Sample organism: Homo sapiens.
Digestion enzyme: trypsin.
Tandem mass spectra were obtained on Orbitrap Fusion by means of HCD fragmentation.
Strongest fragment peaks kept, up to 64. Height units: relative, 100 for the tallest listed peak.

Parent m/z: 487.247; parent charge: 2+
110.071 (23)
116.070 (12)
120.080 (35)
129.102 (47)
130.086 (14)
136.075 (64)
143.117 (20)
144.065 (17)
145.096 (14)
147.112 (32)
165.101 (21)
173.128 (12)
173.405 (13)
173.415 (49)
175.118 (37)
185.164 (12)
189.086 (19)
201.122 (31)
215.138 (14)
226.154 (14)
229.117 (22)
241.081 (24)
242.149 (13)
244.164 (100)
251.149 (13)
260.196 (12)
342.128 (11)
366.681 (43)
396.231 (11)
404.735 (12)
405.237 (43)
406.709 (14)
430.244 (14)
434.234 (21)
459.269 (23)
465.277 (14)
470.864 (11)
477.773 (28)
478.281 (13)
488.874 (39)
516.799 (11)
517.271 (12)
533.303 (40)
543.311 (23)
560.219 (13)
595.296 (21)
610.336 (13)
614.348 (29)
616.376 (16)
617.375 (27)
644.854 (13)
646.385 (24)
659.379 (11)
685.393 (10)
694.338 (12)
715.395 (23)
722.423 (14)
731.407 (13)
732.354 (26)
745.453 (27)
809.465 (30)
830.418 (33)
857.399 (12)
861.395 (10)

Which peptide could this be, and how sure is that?
(+42.01)-TDTAEAVPK, 99%

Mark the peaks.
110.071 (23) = unassigned
116.070 (12) = a1
120.080 (35) = unassigned
129.102 (47) = y1-18
130.086 (14) = y1-17
136.075 (64) = unassigned
143.117 (20) = unassigned
144.065 (17) = b1
145.096 (14) = unassigned
147.112 (32) = y1
165.101 (21) = unassigned
173.128 (12) = unassigned
173.405 (13) = unassigned
173.415 (49) = unassigned
175.118 (37) = unassigned
185.164 (12) = unassigned
189.086 (19) = unassigned
201.122 (31) = unassigned
215.138 (14) = unassigned
226.154 (14) = y2-18
229.117 (22) = unassigned
241.081 (24) = b2-18
242.149 (13) = unassigned
244.164 (100) = y2
251.149 (13) = unassigned
260.196 (12) = unassigned
342.128 (11) = b3-18
366.681 (43) = unassigned
396.231 (11) = unassigned
404.735 (12) = unassigned
405.237 (43) = unassigned
406.709 (14) = y8-18^2
430.244 (14) = unassigned
434.234 (21) = unassigned
459.269 (23) = unassigned
465.277 (14) = unassigned
470.864 (11) = unassigned
477.773 (28) = unassigned
478.281 (13) = unassigned
488.874 (39) = unassigned
516.799 (11) = unassigned
517.271 (12) = unassigned
533.303 (40) = unassigned
543.311 (23) = y5
560.219 (13) = b5
595.296 (21) = unassigned
610.336 (13) = unassigned
614.348 (29) = y6
616.376 (16) = unassigned
617.375 (27) = unassigned
644.854 (13) = unassigned
646.385 (24) = unassigned
659.379 (11) = unassigned
685.393 (10) = unassigned
694.338 (12) = unassigned
715.395 (23) = y7
722.423 (14) = unassigned
731.407 (13) = unassigned
732.354 (26) = unassigned
745.453 (27) = unassigned
809.465 (30) = unassigned
830.418 (33) = y8
857.399 (12) = unassigned
861.395 (10) = unassigned
Another precursor seems to contribute: EVVIVSATR (2+, m/z 487.29): y1 175.118, b2 229.117, y4 434.234, y5 533.303, y6 646.385, y7 745.453